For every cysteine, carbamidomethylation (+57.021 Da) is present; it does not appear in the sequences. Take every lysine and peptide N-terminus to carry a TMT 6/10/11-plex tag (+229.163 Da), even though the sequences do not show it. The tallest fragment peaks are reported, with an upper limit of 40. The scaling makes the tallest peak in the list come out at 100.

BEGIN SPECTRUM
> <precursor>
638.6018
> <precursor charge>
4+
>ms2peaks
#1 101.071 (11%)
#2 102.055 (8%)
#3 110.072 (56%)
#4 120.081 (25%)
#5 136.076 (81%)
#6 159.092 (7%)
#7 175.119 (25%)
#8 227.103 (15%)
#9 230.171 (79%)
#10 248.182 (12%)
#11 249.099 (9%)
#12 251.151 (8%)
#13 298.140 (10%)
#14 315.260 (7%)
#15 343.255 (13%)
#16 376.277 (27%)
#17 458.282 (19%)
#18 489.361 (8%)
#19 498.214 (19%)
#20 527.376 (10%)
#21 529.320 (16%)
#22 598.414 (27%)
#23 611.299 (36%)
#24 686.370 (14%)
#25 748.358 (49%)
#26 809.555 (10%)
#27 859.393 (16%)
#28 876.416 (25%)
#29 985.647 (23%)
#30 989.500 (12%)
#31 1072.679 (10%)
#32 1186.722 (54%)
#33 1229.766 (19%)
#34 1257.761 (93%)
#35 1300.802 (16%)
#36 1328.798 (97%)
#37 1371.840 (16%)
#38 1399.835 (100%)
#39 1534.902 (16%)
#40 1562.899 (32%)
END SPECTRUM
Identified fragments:
y1: 175.119
y3: 498.214
y4: 611.299
y5: 748.358
y6: 876.416
y7: 989.500
b1: 343.255
b2: 458.282
b3: 529.320
b5: 985.647
b6: 1072.679
b7: 1186.722
b8: 1257.761
b9: 1328.798
b10: 1399.835
b11: 1562.899
y6-NH3: 859.393
a1: 315.260
a8: 1229.766
a9: 1300.802
a10: 1371.840
a11: 1534.902
int HL: 251.151
imm. Q: 101.071
imm. H: 110.072
imm. Y: 136.076
cleaved tag: 230.171
Candidates, best first:
1) LDAVKSNAAAYLQHLCYR	99%
Modifications: only the fixed ones | Calculated monoisotopic mass: 2550.3783 Da | Precursor error: -0.1 ppm | Protein: Catenin delta-1 (CTNND1, O60716)

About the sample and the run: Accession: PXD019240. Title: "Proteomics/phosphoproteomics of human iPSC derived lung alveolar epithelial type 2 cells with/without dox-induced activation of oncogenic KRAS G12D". The origin of the sample is Homo sapiens. The sample: strain: iPSC line with NKX2-1 GFP and SFTPC tdTomato reporters; material: iPSC-derived alveolar epithelial type 2 cells; genotype: doxycycline-inducible KRAS G12D in AAVS1; extract: whole proteome; tmt mix: doxycycline vs vehicle. Proteins were proteolysed with trypsin. MS instrument: Q Exactive HF-X. Charge deconvolution was applied to those fragments whose charge was readable.